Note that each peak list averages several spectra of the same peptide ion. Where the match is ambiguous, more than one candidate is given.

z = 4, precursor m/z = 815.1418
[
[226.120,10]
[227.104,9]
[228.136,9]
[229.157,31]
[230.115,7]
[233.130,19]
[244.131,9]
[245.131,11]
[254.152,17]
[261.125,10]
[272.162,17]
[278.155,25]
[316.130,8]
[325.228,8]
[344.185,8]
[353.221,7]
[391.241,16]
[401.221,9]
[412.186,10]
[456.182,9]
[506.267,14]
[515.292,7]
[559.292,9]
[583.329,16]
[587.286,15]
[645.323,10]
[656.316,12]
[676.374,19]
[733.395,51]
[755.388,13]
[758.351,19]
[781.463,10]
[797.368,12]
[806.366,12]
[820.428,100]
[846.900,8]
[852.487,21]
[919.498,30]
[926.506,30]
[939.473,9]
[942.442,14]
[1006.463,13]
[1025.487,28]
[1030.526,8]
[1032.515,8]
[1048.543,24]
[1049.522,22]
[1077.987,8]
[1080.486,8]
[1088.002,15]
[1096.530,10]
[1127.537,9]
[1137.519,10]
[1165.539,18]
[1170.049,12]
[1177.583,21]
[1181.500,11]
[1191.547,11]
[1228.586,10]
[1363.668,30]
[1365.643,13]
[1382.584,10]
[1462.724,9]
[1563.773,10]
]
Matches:
- LASVDQFRDSMDNSKTVWEEVSGGLDIMK [99%]
Modified residues: none | Source protein: Energy-dependent translational throttle protein EttA (ettA, P0A9W3) | Protein positions: 388-416 | Residues whose order the peaks leave open: L1-S3, V4-D9, S10-K15, G24-L25, M28-K29
Ions assigned: y2 278.155; y3 391.241; y4 506.267; y6 676.374; y7 733.395; y8 820.428; y9 919.498; y10 1048.543; y11 1177.583; y12 1363.668; y13 1462.724; y14 1563.773; b3 272.162; b9 1032.515; b20 2+ 1170.049; y2-NH3 261.125; y10-H2O 1030.526; b3-H2O 254.152; b4-H2O 353.221; internal-VSG-H2O 226.120; internal-GGL 228.136; internal-VSG 244.131; internal-IM 245.131; internal-WE 316.130

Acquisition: Biological source: Escherichia coli. Fragmentation technique: HCD.